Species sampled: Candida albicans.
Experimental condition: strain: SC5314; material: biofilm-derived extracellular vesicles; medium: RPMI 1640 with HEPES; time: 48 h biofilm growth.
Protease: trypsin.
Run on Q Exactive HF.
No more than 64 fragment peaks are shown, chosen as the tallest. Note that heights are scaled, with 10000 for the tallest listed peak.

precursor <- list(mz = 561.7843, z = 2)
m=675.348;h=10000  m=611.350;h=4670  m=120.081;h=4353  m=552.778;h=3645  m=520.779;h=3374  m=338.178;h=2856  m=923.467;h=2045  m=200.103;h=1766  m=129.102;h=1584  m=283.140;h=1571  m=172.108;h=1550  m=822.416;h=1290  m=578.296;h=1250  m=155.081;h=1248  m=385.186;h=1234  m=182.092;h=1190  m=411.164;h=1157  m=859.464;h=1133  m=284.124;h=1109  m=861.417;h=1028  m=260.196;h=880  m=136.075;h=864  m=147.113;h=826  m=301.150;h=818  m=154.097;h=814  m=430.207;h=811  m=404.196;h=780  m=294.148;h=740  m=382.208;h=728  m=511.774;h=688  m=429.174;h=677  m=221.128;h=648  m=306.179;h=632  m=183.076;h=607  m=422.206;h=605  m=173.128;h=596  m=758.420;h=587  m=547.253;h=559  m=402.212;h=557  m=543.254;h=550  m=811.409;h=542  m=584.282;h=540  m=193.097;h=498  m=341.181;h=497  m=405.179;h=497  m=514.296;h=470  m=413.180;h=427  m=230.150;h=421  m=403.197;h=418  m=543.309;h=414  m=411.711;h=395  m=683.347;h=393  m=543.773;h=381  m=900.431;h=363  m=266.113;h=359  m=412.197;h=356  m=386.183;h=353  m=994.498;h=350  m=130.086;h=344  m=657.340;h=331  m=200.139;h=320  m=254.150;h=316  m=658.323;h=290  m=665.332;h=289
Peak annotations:
  147.113 y1
  294.148 y2
  422.206 y3
  578.296 y5
  675.348 y6
  338.178 y6^2+
  822.416 y7
  411.711 y7^2+
  923.467 y8
  994.498 y9
  200.103 b2
  301.150 b3
  129.102 y1-H2O
  130.086 y1-NH3
  230.150 y2-CH4SO
  404.196 y3-H2O
  405.179 y3-NH3
  514.296 y5-CH4SO
  611.350 y6-CH4SO
  658.323 y6-NH3
  306.179 y6-CH4SO^2+
  758.420 y7-CH4SO
  403.197 y7-NH3^2+
  859.464 y8-CH4SO
  182.092 b2-H2O
  183.076 b2-NH3
  283.140 b3-H2O
  284.124 b3-NH3
  430.207 b4-H2O
  584.282 b6-H2O
  683.347 b7-H2O
  811.409 b8-H2O
  172.108 a2
  552.778 p-H2O^2+
  155.081 internal PG
  254.150 internal PGV
  382.208 internal PGVQ
  120.081 imm. F
Suggested sequence: QATFPGVQM[Oxidation]K
Probability: 99%
Not ruled out: none
Modifications: oxidation on M9
Formula: C49H79N13O15S
Theoretical neutral mass: 1121.5539 Da
Intensity explained: 75%
Bond coverage: 8 of 9
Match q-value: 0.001
From protein: Pyruvate decarboxylase (PDC11, P83779)
Taxon: Candida albicans
Precursor neutral mass: 1121.554 Da
Stretches of unproven order: G6-V7